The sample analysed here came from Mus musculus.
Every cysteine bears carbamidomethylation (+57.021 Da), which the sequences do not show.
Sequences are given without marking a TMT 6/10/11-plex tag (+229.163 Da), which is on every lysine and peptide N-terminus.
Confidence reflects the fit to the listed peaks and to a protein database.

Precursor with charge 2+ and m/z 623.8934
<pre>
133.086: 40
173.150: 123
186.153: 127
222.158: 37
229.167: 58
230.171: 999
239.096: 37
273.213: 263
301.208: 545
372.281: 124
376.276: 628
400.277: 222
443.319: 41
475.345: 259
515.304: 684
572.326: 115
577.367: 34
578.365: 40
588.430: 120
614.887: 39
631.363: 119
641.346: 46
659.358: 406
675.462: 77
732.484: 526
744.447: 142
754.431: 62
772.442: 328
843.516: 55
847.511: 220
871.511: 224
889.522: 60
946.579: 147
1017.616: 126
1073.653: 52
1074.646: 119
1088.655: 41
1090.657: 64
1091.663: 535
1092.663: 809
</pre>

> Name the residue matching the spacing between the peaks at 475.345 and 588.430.
The observed gap, 113.085, agrees with the residue mass of leucine or isoleucine (L/I), 113.084.

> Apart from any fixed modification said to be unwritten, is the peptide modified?
Yes, specifically deamidation on N3.

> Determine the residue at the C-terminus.
Residue: lysine (K).

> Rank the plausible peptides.
AVN[Deamidated]GSLVK 0.99

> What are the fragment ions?
230.171 cleaved tag
515.304 b3
376.276 y1
301.208 b1
732.484 y5
659.358 b5
772.442 b6
273.213 a1
475.345 y2
871.511 b7
400.277 b2
847.511 y6
946.579 y7
744.447 a6
372.281 a2
588.430 y3
631.363 a5
572.326 b4
675.462 y4
754.431 b6-18
843.516 a7
641.346 b5-18
614.887 precursor-18^2